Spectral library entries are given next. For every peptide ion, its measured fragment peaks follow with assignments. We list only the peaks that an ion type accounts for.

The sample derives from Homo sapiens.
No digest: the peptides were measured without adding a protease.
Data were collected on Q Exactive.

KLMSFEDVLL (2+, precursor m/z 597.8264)
84.044 = 62 Imm-E-H2O
84.081 = 380 Imm-K-NH3
86.096 = 1000 Imm-L/I
88.039 = 17 Imm-D
120.080 = 273 Imm-F
132.101 = 197 y1
207.112 = 17 SF-CO internal
235.105 = 20 SF internal
245.075 = 13 ED internal
245.184 = 131 y2
355.213 = 15 b3-H2O
373.225 = 30 b3
392.144 = 16 FED internal
479.172 = 28 SFED internal
607.324 = 21 b5
736.361 = 34 b6
851.391 = 186 b7
932.454 = 17 b8-H2O
950.458 = 106 b8
Assignment confidence: 99%

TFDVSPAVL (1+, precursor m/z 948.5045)
70.066 = 1000 Imm-P
72.081 = 464 Imm-V
74.061 = 102 a1
86.097 = 478 Imm-L/I
120.081 = 480 Imm-F
132.101 = 44 y1
141.102 = 211 PA-CO internal
143.118 = 65 AV-CO internal
157.096 = 49 SP-CO internal
169.096 = 949 PA internal
171.112 = 117 AV internal
185.091 = 125 SP internal
187.107 = 147 VS internal
215.102 = 63 DV internal
221.128 = 293 a2
231.170 = 284 y2
249.122 = 187 b2
256.128 = 422 SPA internal
263.102 = 117 FD internal
268.165 = 609 PAV internal
284.123 = 41 DVS-H2O internal
302.134 = 119 DVS internal
302.206 = 38 y3
355.196 = 207 VSPA internal
362.171 = 42 FDV internal
364.149 = 501 b3
399.259 = 377 y4
435.224 = 49 a4
463.217 = 45 b4
486.291 = 42 y5
532.238 = 51 b5-H2O
550.251 = 43 b5
Assignment confidence: 99%

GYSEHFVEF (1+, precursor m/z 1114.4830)
84.045 = 37 Imm-E-H2O
110.071 = 1000 Imm-H
120.081 = 62 Imm-F
136.075 = 112 Imm-Y
193.096 = 56 a2
277.117 = 55 y2-H2O
308.123 = 51 b3
336.129 = 71 SEH-H2O internal
354.139 = 165 SEH internal
384.201 = 62 HFV internal
414.175 = 70 EHF internal
419.155 = 39 b4-H2O
501.207 = 84 SEHF internal
513.245 = 55 EHFV internal
546.229 = 392 a5
556.212 = 54 b5-H2O
574.224 = 412 b5
678.325 = 33 y5
693.296 = 374 a6
703.278 = 98 b6-H2O
721.291 = 360 b6
792.363 = 81 a7
802.345 = 25 b7-H2O
820.356 = 104 b7
949.399 = 29 b8
Assignment confidence: 99%

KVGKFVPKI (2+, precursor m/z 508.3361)
72.081 = 221 Imm-V
84.081 = 1000 Imm-K-NH3
86.097 = 307 Imm-L/I
101.108 = 65 a1
120.081 = 130 Imm-F
132.102 = 49 y1
210.160 = 20 b2-H2O
211.144 = 18 b2-NH3
228.171 = 22 b2
260.197 = 72 y2
285.190 = 29 b3
333.192 = 20 GKF internal
357.249 = 220 y3
413.288 = 30 b4
432.259 = 104 VGKF internal
542.343 = 24 b5-H2O
631.430 = 27 a6
641.412 = 22 b6-H2O
642.404 = 33 b6-NH3
659.424 = 82 b6
788.509 = 54 y7
884.566 = 23 b8
887.560 = 33 y8
1015.663 = 21 p
Assignment confidence: 99%